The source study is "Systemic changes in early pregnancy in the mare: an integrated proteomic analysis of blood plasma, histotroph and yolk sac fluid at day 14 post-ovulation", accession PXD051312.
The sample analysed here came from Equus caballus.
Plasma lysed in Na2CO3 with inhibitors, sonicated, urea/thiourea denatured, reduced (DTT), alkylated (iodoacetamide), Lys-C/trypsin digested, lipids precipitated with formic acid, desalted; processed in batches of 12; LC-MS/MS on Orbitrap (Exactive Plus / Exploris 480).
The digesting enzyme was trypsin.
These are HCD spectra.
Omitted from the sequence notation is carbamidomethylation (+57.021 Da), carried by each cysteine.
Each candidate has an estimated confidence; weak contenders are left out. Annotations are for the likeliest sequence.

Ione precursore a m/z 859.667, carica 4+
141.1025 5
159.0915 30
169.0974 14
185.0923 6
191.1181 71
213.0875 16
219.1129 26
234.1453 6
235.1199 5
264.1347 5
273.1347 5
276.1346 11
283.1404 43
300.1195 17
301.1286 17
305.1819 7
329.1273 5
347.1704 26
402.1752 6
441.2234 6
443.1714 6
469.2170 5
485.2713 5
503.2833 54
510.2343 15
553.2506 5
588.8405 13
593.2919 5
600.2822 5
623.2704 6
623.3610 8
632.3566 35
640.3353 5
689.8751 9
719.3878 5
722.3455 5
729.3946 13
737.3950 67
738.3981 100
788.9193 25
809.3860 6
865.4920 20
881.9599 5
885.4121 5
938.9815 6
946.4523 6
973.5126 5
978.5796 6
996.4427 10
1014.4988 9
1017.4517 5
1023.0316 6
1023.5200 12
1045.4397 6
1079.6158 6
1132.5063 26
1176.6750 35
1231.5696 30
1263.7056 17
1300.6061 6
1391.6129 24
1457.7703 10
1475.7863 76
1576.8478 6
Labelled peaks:
234.15  y2 +SK
305.18  y3 +A
503.28  y5 +PT
640.34  y6 +H
737.40  y7 +P
865.49  y8 +K
978.58  y9 +I
1079.62  y10 +T
1176.68  y11 +P
588.84  y11(2+)
1263.71  y12 +S
632.36  y12(2+)
689.88  y13(2+) +D
1475.79  y14 +P
738.40  y14(2+)
1576.85  y15 +T
788.92  y15(2+)
881.96  y16(2+) +W
938.98  y17(2+) +N
1023.03  y19(2+) +PA
219.11  b2 +AF
347.17  b3 +Q
510.23  b4 +Y
809.39  b7 +VEA
1132.51  b10 +HGE
1231.57  b11 +V
1391.61  b12 +C
485.27  y5-18
719.39  y7-18
1457.77  y14-18
729.39  y14-18(2+)
191.12  a2
141.10  int(PA-28)
169.10  int(PA)
185.09  int(SP)
213.09  int(PD)
235.12  int(PH)
273.13  int(NW-28)
276.13  int(FQ)
283.14  int(PAN)
300.12  int(PDS)
301.13  int(NW)
329.13  int(CPA)
402.18  int(NWT)
443.17  int(CPAN)
469.22  int(PANW)
159.09  Imm-W
ID: AFQYVEAHGEVCPANWTPDSPTIKPHPTASK
Confidence: almost certain
Chemical formula: C154H227N41O47S
Monoisotopic mass: 3434.6354 Da
Observed mass: 3434.639 Da